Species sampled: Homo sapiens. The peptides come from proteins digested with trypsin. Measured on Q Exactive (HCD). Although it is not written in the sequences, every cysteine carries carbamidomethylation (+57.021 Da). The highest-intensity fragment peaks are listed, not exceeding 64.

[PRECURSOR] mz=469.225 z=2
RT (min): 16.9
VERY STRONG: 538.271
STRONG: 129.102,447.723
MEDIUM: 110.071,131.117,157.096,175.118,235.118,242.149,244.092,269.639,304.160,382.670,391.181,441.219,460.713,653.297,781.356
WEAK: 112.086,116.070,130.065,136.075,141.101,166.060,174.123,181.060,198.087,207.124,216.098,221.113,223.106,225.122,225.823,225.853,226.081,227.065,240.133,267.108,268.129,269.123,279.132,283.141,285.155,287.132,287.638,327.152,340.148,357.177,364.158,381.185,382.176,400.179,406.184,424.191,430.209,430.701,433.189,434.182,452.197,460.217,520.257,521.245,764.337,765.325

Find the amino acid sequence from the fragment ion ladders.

Taking the precursor at m/z 469.225 with its charge of 2+, we get a neutral mass of 936.435 Da.

In the y series, reading runs from the C-terminus and begins at water plus a proton (19.018):
y1 175.118: +156.100 = R
y2 304.160: +129.042 = E
y3 441.219: +137.059 = H
y4 538.271: +97.052 = P
y5 653.297: +115.026 = D
y6 781.356: +128.059 = Q
Taking the last y ion from MH+ leaves 156.09 = a gap, perhaps R, or G + V

For the b series, read from the N-terminus and start from a proton (1.007):
b(n) 157.096: +156.089 = a gap, perhaps R, or G + V
b(n) 285.155: +128.059 = Q
b(n) 400.179: +115.024 = D

Reading, N- to C-terminus: [156.089 Da]QDPHER (unresolved stretches are given as masses).

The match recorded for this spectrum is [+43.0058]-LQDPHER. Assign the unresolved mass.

156.089: [+43.0058]-L, 156.090 by calculation
Calculated mass 936.441 Da; observed 936.435 Da.

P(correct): 90%
Explained peaks: imm(H) = 110.071, imm(R-NH3) = 112.086, a1 = 129.102, b1 = 157.096, y1 = 175.118, internal-PH-CO = 207.124, internal-QD-CO = 216.098, internal-PH = 235.118, internal-QD = 244.092, internal-HE = 267.108, b2-NH3 = 268.129, y4^2 = 269.639, b2 = 285.155, y2-NH3 = 287.132, y2 = 304.160, y5^2 = 327.152, internal-PHE = 364.158, y6-NH3^2 = 382.670, y6^2 = 391.181, b3 = 400.179, y3-NH3 = 424.191, y3 = 441.219, prec-H2O^2 = 460.217, prec-NH3^2 = 460.713, y4-H2O = 520.257, y4-NH3 = 521.245, y4 = 538.271, y5 = 653.297, y6 = 781.356